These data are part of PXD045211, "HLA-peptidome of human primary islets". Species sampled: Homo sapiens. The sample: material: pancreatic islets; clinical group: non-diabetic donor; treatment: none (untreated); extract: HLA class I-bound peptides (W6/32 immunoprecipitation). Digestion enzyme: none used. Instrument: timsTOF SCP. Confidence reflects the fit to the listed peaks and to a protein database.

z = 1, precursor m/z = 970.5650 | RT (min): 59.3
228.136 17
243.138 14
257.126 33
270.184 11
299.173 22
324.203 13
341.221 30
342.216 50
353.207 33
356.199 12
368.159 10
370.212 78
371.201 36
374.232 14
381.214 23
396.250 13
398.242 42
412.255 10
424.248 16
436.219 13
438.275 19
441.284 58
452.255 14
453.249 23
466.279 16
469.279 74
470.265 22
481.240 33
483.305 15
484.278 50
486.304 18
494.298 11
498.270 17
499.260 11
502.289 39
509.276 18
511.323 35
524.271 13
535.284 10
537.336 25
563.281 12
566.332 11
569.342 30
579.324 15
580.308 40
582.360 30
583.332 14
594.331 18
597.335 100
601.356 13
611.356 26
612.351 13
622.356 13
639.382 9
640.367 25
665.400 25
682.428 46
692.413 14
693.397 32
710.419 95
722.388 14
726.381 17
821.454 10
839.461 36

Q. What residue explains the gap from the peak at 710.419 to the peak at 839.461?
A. Observed difference: 129.042. Matching residue: glutamate (E). Residue mass: 129.043.

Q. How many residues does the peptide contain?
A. The peptide has 9 residues.

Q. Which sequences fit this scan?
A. AQGLVQLEI (confident, 98%)

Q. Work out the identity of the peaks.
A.
* 228.14 = int VQ
* 243.14 = y2-18
* 257.13 = b3
* 270.18 = int GLV
* 299.17 = int QGL
* 341.22 = int LVQ
* 342.22 = a4
* 370.21 = b4
* 374.23 = y3
* 398.24 = int QGLV
* 441.28 = a5
* 452.26 = b5-17
* 469.28 = b5
* 470.27 = int VQLE
* 484.28 = y4-18
* 502.29 = y4
* 569.34 = a6
* 579.32 = b6-18
* 580.31 = b6-17
* 583.33 = y5-18
* 597.34 = b6
* 601.36 = y5
* 682.43 = a7
* 692.41 = b7-18
* 693.40 = b7-17
* 710.42 = b7
* 821.45 = b8-18
* 839.46 = b8

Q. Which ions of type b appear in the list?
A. b3, b4, b5, b6, b7 and b8.